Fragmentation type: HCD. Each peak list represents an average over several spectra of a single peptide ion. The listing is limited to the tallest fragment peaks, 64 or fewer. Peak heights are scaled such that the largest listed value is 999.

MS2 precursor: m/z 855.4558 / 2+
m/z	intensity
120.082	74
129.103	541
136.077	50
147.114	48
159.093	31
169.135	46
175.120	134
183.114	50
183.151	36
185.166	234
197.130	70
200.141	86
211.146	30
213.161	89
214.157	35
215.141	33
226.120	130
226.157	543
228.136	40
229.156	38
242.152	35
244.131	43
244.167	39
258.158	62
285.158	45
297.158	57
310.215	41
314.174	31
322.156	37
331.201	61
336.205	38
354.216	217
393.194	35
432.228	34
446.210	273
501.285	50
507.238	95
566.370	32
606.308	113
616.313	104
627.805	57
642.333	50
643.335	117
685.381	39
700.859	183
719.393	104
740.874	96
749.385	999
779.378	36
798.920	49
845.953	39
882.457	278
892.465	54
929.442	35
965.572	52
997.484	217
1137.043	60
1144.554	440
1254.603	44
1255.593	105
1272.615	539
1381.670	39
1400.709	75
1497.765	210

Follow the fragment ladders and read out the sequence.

The neutral mass is 1708.897 Da for the 2+ precursor at m/z 855.4558.

y ladder, starting at 19.018 for water plus a proton, read from the C-terminus:
y1 175.120: +156.102 = R
y3 393.194: +218.074 = a gap that fits A + M(+15.99), or M + S (order open)
y4 507.238: +114.044 = N
y5 606.308: +99.070 = V
y6 719.393: +113.085 = L/I
y7 882.457: +163.064 = Y
y8 997.484: +115.027 = D
y9 1144.554: +147.070 = F
y10 1272.615: +128.061 = Q
y11 1400.709: +128.094 = K
y12 1497.765: +97.056 = P
Beyond the last y ion, up to the whole peptide (MH+): 212.14 = a gap that fits L/I + V (order open)

b series, read from the N-terminus, beginning at a proton (1.007):
b2 213.161: +212.154 = a gap that fits L/I + V (order open)
b3 310.215: +97.054 = P
b5 566.370: +256.155 = a gap that fits K + Q (order open)

Partial sequence: [gap 212.154]PKQFDYLVN[gap 218.074]R. Leu and Ile weigh the same, so both are written L.

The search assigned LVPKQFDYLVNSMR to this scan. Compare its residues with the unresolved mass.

LV weighs 212.152, for the gap of 212.154.
SM weighs 218.073, for the gap of 218.074.
Whole peptide: calculated 1708.897 Da, measured 1708.897.

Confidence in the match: confident, 99%
Fragment ions: 120.082 is immonium F; 136.077 is immonium Y; 169.135 is VP-CO internal; 175.120 is y1; 185.166 is a2; 197.130 is VP internal; 213.161 is b2; 226.157 is PK internal; 310.215 is b3; 354.216 is PKQ internal; 393.194 is y3; 501.285 is PKQF internal; 507.238 is y4; 566.370 is b5; 606.308 is y5; 616.313 is PKQFD internal; 627.805 is y10-H2O^2; 700.859 is y11^2; 719.393 is y6; 740.874 is y12-NH3^2; 749.385 is y12^2; 779.378 is PKQFDY internal; 798.920 is y13^2; 882.457 is y7; 997.484 is y8; 1144.554 is y9; 1254.603 is y10-H2O; 1255.593 is y10-NH3; 1272.615 is y10; 1400.709 is y11; 1497.765 is y12